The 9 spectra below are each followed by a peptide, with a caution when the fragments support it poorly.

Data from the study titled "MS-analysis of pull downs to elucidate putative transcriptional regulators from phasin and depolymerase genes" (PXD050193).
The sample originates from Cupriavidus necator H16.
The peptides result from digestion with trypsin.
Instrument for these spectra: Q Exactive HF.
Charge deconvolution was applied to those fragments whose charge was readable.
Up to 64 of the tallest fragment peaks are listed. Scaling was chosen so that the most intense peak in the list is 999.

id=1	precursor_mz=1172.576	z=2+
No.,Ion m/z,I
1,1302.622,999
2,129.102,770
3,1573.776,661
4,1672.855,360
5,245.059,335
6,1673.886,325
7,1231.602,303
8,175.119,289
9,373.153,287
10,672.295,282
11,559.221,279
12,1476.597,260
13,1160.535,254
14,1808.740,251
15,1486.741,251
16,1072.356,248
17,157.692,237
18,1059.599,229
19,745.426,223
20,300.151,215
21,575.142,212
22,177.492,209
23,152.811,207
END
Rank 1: M[+15.9949]N[-17.0265]KGELVSAIAAEAELSNAAAER
Est. probability: 0.35
Next best: another sequence or form, probability 0.65
Annotation:
175.119,y1
1160.535,y11
1231.602,y12
1302.622,y13
1486.741,y15
1573.776,y16
1672.855,y17
245.059,b2
373.153,b3
559.221,b5
672.295,b6

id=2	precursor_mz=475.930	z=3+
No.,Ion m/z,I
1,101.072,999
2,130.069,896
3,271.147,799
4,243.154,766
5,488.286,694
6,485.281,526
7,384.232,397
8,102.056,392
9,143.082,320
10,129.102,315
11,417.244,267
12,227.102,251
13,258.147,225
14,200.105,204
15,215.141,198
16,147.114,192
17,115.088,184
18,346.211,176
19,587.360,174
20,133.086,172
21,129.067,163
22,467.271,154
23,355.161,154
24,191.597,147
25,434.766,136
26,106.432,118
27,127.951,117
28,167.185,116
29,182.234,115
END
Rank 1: [+26.0157]-MILTPEQVAAAQK
Est. probability: 0.85
Next best: another sequence or form, probability 0.15
Organism: Cupriavidus necator
Annotation:
147.114,y1
346.211,y3
417.244,y4
488.286,y5
587.360,y6
271.147,b2
384.232,b3
485.281,b4
129.102,y1-H2O
258.147,y2-NH3
467.271,b4-H2O
130.069,a1
243.154,a2
115.088,internal AA-CO
143.082,internal AA
200.105,internal AQ
215.141,internal LT
227.102,internal PE
355.161,internal PEQ
101.072,imm Q
102.056,imm E

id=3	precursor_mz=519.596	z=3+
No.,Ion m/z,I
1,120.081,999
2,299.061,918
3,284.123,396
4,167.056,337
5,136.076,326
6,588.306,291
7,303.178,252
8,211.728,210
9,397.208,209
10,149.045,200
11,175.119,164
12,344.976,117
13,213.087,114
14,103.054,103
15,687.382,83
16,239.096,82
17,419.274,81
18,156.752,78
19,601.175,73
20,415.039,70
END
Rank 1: [+26.0157]-EGALYYFVGIDGAR
Est. probability: 0.90
Organism: Cupriavidus necator
Annotation:
175.119,y1
303.178,y3
588.306,y6
687.382,y7
213.087,b2
284.123,b3
397.208,b4
120.081,imm F
136.076,imm Y

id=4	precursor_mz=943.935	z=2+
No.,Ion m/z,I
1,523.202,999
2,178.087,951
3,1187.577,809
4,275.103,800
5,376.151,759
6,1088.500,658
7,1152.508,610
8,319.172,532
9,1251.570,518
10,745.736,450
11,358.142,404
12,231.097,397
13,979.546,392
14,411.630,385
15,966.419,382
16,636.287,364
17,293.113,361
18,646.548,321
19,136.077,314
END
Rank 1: [+42.0106]-YSTEIVADQM[+15.9949]QMLGSR
Est. probability: 0.30
Next best: [+42.0106]-YSTEIVADQMQM[+15.9949]LGSR, probability 0.10; another sequence or form, probability 0.60
Annotation (first sequence):
319.172,y3
1152.508,y10
1251.570,y11
293.113,b2
523.202,b4
636.287,b5
1187.577,y11-CH4SO
275.103,b2-H2O
376.151,b3-H2O
178.087,a1
231.097,internal TE
136.077,imm Y

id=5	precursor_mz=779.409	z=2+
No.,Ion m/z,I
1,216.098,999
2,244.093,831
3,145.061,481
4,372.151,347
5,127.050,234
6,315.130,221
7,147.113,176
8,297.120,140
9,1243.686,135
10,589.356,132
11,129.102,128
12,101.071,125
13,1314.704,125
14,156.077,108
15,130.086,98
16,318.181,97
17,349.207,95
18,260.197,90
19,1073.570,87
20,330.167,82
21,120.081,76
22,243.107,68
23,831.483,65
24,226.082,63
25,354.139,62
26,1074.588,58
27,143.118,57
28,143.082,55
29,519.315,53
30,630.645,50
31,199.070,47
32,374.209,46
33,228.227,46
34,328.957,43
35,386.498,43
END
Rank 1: D[+57.0215]AAGLNQELSELLK
Est. probability: 0.35
Next best: [+57.0215]-DAAGLNQELSELLK, probability 0.30; another sequence or form, probability 0.35
Annotation (first sequence):
147.113,y1
260.197,y2
589.356,y5
831.483,y7
1073.570,y9
1243.686,y11
244.093,b2
315.130,b3
372.151,b4
129.102,y1-H2O
130.086,y1-NH3
226.082,b2-H2O
297.120,b3-H2O
354.139,b4-H2O
145.061,a1
216.098,a2
143.082,internal AA
243.107,internal NQ
330.167,internal ELS
101.071,imm Q

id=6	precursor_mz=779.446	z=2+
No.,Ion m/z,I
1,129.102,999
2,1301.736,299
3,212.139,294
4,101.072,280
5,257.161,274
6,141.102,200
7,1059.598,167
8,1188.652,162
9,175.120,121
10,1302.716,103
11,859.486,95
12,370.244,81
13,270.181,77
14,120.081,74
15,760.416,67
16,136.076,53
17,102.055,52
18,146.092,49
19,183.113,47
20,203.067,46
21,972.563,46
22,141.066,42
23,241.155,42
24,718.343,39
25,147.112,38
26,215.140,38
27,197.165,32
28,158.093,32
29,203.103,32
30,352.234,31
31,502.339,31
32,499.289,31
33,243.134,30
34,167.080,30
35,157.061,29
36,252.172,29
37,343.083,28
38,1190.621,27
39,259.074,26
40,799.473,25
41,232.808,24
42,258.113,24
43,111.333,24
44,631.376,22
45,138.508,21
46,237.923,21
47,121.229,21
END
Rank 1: [+57.0215]-AKLESLVEELITR
Est. probability: 0.60
Next best: AK[+57.0215]LESLVEELITR, probability 0.15; another sequence or form, probability 0.25
Annotation (first sequence):
175.120,y1
502.339,y4
631.376,y5
760.416,y6
859.486,y7
972.563,y8
1059.598,y9
1188.652,y10
1301.736,y11
257.161,b2
370.244,b3
499.289,b4
158.093,y1-NH3
352.234,b3-H2O
101.072,a1
102.055,imm E

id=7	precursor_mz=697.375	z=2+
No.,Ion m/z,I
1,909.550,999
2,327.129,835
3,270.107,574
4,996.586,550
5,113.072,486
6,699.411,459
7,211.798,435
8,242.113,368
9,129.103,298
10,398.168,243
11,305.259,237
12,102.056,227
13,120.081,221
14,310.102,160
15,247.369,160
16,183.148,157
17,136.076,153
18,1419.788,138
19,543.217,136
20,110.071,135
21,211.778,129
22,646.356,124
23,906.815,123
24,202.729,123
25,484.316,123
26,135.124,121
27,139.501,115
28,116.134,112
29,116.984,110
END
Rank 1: [+26.0157]-NEGASPIPVTGLGR
Est. probability: 0.35
Next best: another sequence or form, probability 0.65
Annotation:
699.411,y7
909.550,y9
996.586,y10
270.107,b2
327.129,b3
398.168,b4
310.102,b3-NH3
113.072,a1
242.113,a2
102.056,imm E

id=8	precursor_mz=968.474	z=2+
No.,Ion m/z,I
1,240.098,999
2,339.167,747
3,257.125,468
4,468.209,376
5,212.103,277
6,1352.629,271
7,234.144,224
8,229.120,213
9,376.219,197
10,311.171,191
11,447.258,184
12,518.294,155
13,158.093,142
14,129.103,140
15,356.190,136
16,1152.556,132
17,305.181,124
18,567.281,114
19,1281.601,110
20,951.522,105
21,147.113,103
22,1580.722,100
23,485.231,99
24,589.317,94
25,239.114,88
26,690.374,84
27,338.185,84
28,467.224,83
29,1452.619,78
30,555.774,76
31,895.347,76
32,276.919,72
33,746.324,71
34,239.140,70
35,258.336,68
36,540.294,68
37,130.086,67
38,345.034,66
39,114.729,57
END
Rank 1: unknown

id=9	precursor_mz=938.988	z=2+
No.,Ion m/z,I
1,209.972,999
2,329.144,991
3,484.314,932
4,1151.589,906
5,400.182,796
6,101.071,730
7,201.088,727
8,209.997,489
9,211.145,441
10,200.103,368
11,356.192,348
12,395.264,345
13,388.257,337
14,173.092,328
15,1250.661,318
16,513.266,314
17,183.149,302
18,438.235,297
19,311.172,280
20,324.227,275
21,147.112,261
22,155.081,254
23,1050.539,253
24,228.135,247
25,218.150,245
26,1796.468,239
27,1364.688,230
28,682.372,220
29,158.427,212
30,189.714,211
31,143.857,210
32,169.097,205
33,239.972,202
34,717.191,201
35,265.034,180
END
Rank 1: AEQALNVTLSAIM[+31.9898]DAVAK
Est. probability: 0.85
Next best: another sequence or form, probability 0.15
Chemical formula: C79H137N21O29S; Organism: Cupriavidus necator
Annotation:
147.112,y1
218.150,y2
388.257,y4
1050.539,y10
1151.589,y11
1250.661,y12
1364.688,y13
201.088,b2
329.144,b3
400.182,b4
513.266,b5
173.092,a2
200.103,internal QA
228.135,internal LN
101.071,imm Q